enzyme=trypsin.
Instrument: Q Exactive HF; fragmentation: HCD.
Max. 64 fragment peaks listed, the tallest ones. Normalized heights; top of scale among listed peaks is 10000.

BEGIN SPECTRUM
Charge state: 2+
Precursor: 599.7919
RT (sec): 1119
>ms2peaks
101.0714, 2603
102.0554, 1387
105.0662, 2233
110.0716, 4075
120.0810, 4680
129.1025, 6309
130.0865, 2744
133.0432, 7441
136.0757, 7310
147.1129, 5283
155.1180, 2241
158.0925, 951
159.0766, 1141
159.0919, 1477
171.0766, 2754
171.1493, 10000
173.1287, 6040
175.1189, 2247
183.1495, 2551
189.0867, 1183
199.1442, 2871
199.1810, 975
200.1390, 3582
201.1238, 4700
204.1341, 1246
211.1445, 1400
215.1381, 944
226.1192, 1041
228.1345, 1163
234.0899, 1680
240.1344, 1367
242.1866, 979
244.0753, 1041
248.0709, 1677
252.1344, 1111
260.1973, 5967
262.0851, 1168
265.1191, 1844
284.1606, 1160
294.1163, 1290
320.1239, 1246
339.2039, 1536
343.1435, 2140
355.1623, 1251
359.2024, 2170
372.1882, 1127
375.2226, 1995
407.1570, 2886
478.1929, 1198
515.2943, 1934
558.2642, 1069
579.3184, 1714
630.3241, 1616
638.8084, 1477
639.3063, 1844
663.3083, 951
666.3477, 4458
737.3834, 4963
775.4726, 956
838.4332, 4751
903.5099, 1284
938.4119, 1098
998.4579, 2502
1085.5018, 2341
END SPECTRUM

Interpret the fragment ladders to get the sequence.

In neutral form, the 2+ precursor at m/z 599.7919 has a mass of 1197.569 Da.

y series | from C-terminus | start H2O + H+ (19.018):
y1 147.1129: +128.0951 = K
y2 260.1973: +113.0844 = L/I
y3 375.2226: +115.0253 = a mass that would fit D
y5 579.3184: +204.0958 = a gap, perhaps F + G
y6 666.3477: +87.0293 = S
y7 737.3834: +71.0357 = A
y8 838.4332: +101.0498 = T
y9 998.4579: +160.0247 = C(+57.02)
y10 1085.5018: +87.0439 = S
From the end of the y ladder to the whole peptide (MH+): 113.07 = L/I

These steps get as far as LSC(+57.02)TAS[204.0958][115.0253]LK, leaving the gaps open. Leu and Ile weigh the same, so both are written L.

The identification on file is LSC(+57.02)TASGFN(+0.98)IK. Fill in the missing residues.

GF accounts for the 204.0958 gap (calc. 204.090).
N(+0.98) accounts for the 115.0253 gap (calc. 115.027).
Peptide mass: 1197.570 Da (calculated).

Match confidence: 99%
Explained peaks: 147.1129 = y1 | 260.1973 = y2 | 375.2226 = y3 | 579.3184 = y5 | 666.3477 = y6 | 737.3834 = y7 | 838.4332 = y8 | 998.4579 = y9 | 1085.5018 = y10 | 201.1238 = b2 | 129.1025 = y1-H2O | 130.0865 = y1-NH3 | 242.1866 = y2-H2O | 343.1435 = b3-H2O | 173.1287 = a2 | 320.1239 = int GFN(+0.98) | 407.1570 = int SGFN(+0.98) | 120.0810 = immonium F | 133.0432 = immonium C(cam)